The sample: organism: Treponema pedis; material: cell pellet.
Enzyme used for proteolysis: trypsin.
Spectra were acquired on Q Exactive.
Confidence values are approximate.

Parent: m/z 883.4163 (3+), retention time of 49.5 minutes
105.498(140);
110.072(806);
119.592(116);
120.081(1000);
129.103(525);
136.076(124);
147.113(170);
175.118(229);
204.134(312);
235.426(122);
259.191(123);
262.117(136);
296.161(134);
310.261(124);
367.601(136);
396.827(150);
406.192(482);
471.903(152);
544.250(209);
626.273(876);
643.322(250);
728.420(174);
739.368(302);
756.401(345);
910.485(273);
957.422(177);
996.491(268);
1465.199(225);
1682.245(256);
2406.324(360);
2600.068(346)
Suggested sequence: YAHTAVITAFNC[+57.0215]SSEGTVIGYSDGK, probability 90%
PTMs: carbamidomethylation on C12
Monoisotopic mass: 2647.2224 Da
Precursor mass error: +1.8 ppm
Share of listed intensity explained: 67%
Protein match: Uncharacterized protein (TPE_2219, S6A1I2)
Identified fragments: imm F 120.081, y6 626.273, imm H 110.072, y1-H2O 129.103, y4 406.192, b7 756.401, y2 204.134, y7 739.368, b9-H2O 910.485, y10 996.491, b6 643.322, b5 544.250, y1 147.113, int(FN) 262.117, imm Y 136.076